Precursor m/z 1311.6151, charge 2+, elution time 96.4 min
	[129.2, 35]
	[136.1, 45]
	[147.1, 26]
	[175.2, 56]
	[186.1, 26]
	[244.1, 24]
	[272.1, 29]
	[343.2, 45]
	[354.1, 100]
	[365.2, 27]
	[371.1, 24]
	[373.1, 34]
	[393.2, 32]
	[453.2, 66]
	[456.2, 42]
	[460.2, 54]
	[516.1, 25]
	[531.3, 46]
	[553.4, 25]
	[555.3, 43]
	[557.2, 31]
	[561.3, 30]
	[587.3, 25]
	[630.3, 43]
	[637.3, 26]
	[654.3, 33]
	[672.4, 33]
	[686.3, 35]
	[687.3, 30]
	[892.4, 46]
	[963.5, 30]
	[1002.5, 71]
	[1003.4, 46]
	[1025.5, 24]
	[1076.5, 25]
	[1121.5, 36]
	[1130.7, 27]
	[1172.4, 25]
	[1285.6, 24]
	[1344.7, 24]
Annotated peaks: 175.2: y1; 892.4: y8; 963.5: y9; 1076.5: y10; 272.1: b3; 371.1: b4; 531.3: b5; 672.4: y6-18; 244.1: a3; 343.2: a4
Match: AEAVC(cam)DQNAMDDIILASDVVM(ox)VAR
Estimated confidence: high
Explained intensity: 24%
Bond coverage: 7 of 23
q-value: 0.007
Measured neutral mass: 2621.216 Da

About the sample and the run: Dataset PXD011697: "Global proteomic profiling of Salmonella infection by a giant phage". Derived from Salmonella phage SPN3US. The sample: material: cells; medium: M9CA medium with glucose. Cleavage enzyme: trypsin. Instrument: Orbitrap Fusion Lumos. Fragments were measured at unit resolution, so match them within 0.5 m/z.